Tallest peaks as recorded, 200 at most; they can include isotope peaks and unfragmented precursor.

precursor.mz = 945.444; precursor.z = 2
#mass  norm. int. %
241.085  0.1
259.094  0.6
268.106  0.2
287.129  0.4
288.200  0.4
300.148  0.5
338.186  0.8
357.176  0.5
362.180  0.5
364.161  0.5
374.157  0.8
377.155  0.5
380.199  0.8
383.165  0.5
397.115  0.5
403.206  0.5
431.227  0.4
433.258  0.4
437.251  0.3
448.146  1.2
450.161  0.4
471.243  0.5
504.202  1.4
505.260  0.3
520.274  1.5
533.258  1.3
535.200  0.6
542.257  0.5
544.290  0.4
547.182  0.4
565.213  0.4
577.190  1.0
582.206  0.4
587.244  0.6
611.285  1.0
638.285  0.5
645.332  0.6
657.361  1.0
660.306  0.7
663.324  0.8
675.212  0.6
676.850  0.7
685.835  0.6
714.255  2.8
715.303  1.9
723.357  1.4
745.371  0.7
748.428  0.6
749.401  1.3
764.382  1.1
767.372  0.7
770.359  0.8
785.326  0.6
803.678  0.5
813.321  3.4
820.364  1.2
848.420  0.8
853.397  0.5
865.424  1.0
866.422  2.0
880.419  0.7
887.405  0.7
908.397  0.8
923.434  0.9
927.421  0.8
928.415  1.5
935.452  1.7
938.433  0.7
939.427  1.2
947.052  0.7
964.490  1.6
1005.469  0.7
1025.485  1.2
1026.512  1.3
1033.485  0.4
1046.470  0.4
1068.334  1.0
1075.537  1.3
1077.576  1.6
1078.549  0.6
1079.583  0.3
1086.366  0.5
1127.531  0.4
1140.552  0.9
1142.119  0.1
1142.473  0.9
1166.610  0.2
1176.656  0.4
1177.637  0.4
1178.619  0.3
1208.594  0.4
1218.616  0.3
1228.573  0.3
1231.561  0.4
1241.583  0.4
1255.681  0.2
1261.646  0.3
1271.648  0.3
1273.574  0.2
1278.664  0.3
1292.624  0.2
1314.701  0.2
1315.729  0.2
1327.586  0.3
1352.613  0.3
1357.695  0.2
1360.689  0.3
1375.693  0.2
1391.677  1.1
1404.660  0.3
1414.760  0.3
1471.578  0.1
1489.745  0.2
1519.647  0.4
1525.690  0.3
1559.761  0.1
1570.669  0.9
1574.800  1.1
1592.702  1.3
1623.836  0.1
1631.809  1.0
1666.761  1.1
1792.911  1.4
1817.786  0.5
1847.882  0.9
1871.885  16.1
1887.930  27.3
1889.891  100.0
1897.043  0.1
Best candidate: EEGC(+57.02)THVIVTTAC(+57.02)GSLR
Confidence: 0.90
Modified residues: carbamidomethylation on C4 and carbamidomethylation on C13
Calculated monoisotopic mass: 1888.8771 Da
Explained intensity: 52%
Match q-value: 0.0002
Matched peaks: 241.085 is b2-H2O, 259.094 is b2, 288.200 is y2, 577.190 is b5, 657.361 is y12^2, 663.324 is y6, 714.255 is b6, 764.382 is y7, 785.326 is a7, 813.321 is b7, 865.424 is y8, 908.397 is b8-H2O, 964.490 is y9, 1025.485 is b9, 1077.576 is y10, 1176.656 is y11, 1414.760 is y13, 1574.800 is y14, 1631.809 is y15, 1889.891 is precursor

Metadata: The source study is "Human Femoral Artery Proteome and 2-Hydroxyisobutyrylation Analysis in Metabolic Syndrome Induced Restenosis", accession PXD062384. Sample: Homo sapiens. Proteolysis: trypsin. MS/MS acquired on timsTOF Pro. Processing: isotope clusters collapsed and converted to charge 1; other peaks left as measured.